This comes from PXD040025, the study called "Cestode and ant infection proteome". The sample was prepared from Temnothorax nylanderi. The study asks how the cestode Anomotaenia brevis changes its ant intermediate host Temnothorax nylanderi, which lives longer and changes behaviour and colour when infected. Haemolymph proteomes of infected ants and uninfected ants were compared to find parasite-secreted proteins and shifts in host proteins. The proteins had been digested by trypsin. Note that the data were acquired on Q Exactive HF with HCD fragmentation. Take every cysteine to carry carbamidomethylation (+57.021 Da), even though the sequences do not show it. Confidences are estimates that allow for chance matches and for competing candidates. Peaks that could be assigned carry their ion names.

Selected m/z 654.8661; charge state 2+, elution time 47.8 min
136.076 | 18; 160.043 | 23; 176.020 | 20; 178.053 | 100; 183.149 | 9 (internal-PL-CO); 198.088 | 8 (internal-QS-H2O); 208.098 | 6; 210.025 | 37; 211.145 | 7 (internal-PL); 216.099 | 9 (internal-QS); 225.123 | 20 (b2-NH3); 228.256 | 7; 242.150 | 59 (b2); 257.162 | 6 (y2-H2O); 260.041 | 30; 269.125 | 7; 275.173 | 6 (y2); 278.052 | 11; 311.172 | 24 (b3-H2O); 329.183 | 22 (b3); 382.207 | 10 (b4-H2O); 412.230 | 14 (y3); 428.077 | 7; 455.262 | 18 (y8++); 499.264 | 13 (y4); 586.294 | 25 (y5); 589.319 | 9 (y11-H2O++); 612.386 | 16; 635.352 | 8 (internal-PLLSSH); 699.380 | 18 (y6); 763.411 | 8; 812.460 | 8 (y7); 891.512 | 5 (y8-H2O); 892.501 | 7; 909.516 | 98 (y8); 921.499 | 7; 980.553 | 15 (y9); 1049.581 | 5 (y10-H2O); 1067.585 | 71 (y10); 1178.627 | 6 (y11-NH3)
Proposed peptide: IQSAPLLSSHQK
Posterior probability: 99%
Other possibilities: nothing close
PTMs: none; Molecular formula: C57H97N17O18; Precursor error: -1.6 ppm; Share of listed intensity explained: 62%; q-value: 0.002; Measured neutral mass: 1307.718 Da; Cleavage: one end was not made by the enzyme